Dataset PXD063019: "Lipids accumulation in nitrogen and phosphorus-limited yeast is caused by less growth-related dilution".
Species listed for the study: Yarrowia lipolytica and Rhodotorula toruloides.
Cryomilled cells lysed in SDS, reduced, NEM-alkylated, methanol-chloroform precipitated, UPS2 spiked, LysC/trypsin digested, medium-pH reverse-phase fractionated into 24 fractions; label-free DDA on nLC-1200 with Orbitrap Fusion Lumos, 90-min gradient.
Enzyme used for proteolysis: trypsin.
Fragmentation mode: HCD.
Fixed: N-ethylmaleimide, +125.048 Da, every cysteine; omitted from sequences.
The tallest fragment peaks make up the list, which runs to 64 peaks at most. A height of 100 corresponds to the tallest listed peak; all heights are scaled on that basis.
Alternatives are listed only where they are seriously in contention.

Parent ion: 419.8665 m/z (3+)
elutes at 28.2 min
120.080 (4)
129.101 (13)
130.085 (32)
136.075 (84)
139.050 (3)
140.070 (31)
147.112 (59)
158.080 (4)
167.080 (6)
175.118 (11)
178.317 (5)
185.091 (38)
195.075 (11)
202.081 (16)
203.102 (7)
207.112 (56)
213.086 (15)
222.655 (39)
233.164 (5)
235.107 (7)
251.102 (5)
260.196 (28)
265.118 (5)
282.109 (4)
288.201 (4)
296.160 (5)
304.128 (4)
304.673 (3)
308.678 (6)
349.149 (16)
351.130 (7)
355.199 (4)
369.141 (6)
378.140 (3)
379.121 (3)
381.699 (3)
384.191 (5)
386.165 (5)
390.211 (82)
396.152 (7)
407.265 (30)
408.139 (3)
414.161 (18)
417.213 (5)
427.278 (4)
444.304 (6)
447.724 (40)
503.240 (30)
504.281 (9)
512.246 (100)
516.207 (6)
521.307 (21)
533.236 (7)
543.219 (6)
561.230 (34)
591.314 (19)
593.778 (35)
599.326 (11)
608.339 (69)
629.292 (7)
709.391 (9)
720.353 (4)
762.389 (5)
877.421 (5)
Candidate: AYEDYGDIRR
Conf.: firm, 99%
Runners-up: none
Formula: C54H80N16O19
Calculated monoisotopic mass: 1256.5786 Da
Mass error: -0.7 ppm
Matched intensity: 48%
Order not fixed by the main ion series: G6-D7, I8-R9
Ions assigned:
120.080 (4) none
129.101 (13) none
130.085 (32) none
136.075 (84) imm. Y
139.050 (3) none
140.070 (31) none
147.112 (59) none
158.080 (4) none
167.080 (6) none
175.118 (11) y1
178.317 (5) none
185.091 (38) none
195.075 (11) none
202.081 (16) none
203.102 (7) none
207.112 (56) a2
213.086 (15) none
222.655 (39) y3++
233.164 (5) none
235.107 (7) b2
251.102 (5) none
260.196 (28) none
265.118 (5) none
282.109 (4) none
288.201 (4) none
296.160 (5) none
304.128 (4) none
304.673 (3) none
308.678 (6) y5++
349.149 (16) none
351.130 (7) none
355.199 (4) none
369.141 (6) none
378.140 (3) none
379.121 (3) none
381.699 (3) y6-NH3++
384.191 (5) none
386.165 (5) none
390.211 (82) y6++
396.152 (7) none
407.265 (30) none
408.139 (3) internal-YED
414.161 (18) none
417.213 (5) none
427.278 (4) y3-NH3
444.304 (6) y3
447.724 (40) y7++
503.240 (30) y8-H2O++
504.281 (9) none
512.246 (100) y8++
516.207 (6) none
521.307 (21) none
533.236 (7) b9-H2O++
543.219 (6) none
561.230 (34) none
591.314 (19) none
593.778 (35) y9++
599.326 (11) y5-NH3
608.339 (69) none
629.292 (7) p++
709.391 (9) none
720.353 (4) none
762.389 (5) y6-NH3
877.421 (5) y7-NH3